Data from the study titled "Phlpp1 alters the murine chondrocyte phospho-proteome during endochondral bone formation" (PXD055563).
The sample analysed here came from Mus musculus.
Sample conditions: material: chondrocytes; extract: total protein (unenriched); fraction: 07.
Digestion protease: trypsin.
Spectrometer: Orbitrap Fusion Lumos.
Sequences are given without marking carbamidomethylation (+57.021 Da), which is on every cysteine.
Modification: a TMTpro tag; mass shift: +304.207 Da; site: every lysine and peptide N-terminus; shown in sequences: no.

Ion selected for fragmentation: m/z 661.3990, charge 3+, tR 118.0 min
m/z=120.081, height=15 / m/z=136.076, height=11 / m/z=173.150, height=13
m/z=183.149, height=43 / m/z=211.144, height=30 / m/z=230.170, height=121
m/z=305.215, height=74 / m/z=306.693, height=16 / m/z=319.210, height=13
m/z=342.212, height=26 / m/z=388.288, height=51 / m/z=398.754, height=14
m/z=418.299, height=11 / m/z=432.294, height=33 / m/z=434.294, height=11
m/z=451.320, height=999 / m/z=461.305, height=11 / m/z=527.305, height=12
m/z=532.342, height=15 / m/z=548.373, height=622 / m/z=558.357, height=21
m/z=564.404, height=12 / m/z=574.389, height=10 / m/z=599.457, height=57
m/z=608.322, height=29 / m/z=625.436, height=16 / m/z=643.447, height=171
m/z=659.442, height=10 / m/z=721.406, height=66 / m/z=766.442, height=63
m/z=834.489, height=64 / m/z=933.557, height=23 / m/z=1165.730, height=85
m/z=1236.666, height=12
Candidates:
1. TSDLIVLGLPW[Dioxidation]K (fairly confident)
PTMs: dioxidation on W11
Elemental formula: C80[13C]14H154N16[15N]4O25
Error: +0.3 ppm
Explained intensity: 50%
Backbone bonds with an ion: 6 of 11
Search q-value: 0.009
From protein: TAR DNA-binding protein 43 (Tardbp, Q921F2)
Protein positions: 103-114
Protein's organism: Mus musculus
Observed mass: 1981.175 Da
Stretches of unproven order: T1-D3, L7-L9, P10-W11
Annotated peaks:
y1 451.320
y3 766.442
b3 608.322
b4 721.406
b5 834.489
b6 933.557
y1-NH3 434.294
internal-LP-CO 183.149
internal-LP 211.144
tag ion 305.215